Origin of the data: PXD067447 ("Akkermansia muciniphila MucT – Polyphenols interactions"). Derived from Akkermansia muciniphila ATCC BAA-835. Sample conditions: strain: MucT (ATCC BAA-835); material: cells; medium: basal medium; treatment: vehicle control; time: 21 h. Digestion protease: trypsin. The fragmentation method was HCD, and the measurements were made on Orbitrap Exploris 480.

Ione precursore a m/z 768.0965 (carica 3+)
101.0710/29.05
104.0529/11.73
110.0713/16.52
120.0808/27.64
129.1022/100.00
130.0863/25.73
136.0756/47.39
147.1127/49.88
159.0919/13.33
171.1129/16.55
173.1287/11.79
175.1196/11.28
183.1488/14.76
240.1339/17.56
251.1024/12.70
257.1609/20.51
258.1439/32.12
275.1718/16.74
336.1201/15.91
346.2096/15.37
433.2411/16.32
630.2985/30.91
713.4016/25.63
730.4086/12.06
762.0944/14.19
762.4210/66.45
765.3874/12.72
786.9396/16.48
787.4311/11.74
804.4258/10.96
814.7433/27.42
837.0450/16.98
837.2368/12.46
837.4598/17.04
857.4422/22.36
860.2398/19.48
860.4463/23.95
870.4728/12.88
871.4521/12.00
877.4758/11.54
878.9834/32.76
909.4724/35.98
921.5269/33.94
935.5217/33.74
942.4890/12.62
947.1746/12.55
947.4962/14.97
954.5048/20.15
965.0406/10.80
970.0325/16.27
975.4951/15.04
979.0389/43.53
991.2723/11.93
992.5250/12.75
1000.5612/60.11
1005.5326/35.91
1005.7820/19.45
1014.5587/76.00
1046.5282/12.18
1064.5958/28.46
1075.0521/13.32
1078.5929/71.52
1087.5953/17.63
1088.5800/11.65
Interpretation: MNRLDQLATLLRFPSISAQK, very high, 99%
Elemental formula: C101H172N30O29S; Error: +2.1 ppm; Share of listed intensity explained: 55%; Cleavages seen: 11 of 19; Observed mass: 2301.268 Da; Residues whose order the peaks leave open: M1-L4, Q6-L7, T9-R12, P14-S15
Explained peaks:
101.0710/29.05 (Q immonium)
104.0529/11.73 (M immonium)
110.0713/16.52 (none)
120.0808/27.64 (F immonium)
129.1022/100.00 (y1-H2O)
130.0863/25.73 (y1-NH3)
136.0756/47.39 (none)
147.1127/49.88 (y1)
159.0919/13.33 (none)
171.1129/16.55 (none)
173.1287/11.79 (none)
175.1196/11.28 (none)
183.1488/14.76 (none)
240.1339/17.56 (none)
251.1024/12.70 (none)
257.1609/20.51 (y2-H2O)
258.1439/32.12 (b4++)
275.1718/16.74 (y2)
336.1201/15.91 (none)
346.2096/15.37 (y3)
433.2411/16.32 (y4)
630.2985/30.91 (b5)
713.4016/25.63 (b12++)
730.4086/12.06 (y7)
762.0944/14.19 (p-H2O+++)
762.4210/66.45 (p-NH3+++)
765.3874/12.72 (none)
786.9396/16.48 (b13++)
787.4311/11.74 (none)
804.4258/10.96 (none)
814.7433/27.42 (none)
837.0450/16.98 (none)
837.2368/12.46 (none)
837.4598/17.04 (none)
857.4422/22.36 (none)
860.2398/19.48 (none)
860.4463/23.95 (y8-NH3)
870.4728/12.88 (b15-NH3++)
871.4521/12.00 (b7)
877.4758/11.54 (y8)
878.9834/32.76 (b15++)
909.4724/35.98 (none)
921.5269/33.94 (none)
935.5217/33.74 (b16++)
942.4890/12.62 (b8)
947.1746/12.55 (none)
947.4962/14.97 (none)
954.5048/20.15 (none)
965.0406/10.80 (none)
970.0325/16.27 (b17-H2O++)
975.4951/15.04 (none)
979.0389/43.53 (b17++)
991.2723/11.93 (none)
992.5250/12.75 (none)
1000.5612/60.11 (none)
1005.5326/35.91 (none)
1005.7820/19.45 (none)
1014.5587/76.00 (b18++)
1046.5282/12.18 (none)
1064.5958/28.46 (none)
1075.0521/13.32 (none)
1078.5929/71.52 (b19++)
1087.5953/17.63 (none)
1088.5800/11.65 (none)